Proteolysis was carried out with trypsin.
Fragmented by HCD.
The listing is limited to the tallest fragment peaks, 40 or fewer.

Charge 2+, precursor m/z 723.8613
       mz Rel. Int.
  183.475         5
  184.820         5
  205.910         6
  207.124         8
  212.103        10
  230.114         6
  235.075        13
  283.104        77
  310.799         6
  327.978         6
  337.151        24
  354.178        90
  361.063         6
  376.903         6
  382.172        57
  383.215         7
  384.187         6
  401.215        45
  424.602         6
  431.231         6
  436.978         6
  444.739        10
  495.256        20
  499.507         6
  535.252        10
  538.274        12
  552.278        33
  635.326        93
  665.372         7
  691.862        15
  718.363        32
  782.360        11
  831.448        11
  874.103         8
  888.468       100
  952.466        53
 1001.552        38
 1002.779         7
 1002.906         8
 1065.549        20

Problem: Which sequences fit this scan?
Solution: [-17.0265]-QGNVLGLM[+15.9949]PHPER
ID confidence: 0.99
Other candidates: none close

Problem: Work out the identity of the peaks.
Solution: b3 at 283.104; a4 at 354.178; b4 at 382.172; y3-17 at 384.187; y3 at 401.215; internal LGLM[+15.9949] at 431.231; b5 at 495.256; b6-17 at 535.252; y4 at 538.274; b6 at 552.278; y5 at 635.326; p-64^2 at 691.862; y6-64 at 718.363; y6 at 782.360; y7-64 at 831.448; y8-64 at 888.468; y8 at 952.466; y9-64 at 1001.552; y9 at 1065.549

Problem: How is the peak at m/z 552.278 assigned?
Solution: Identity of m/z 552.278: b6 - the first 6 residues (QGNVLG), charge 1+.

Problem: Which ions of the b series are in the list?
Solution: b3, b4, b5 and b6.

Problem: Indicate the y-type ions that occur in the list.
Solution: y3, y4, y5, y6, y8 and y9.

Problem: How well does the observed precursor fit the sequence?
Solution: m/z (calc) = 723.8615; error = -0.3 ppm.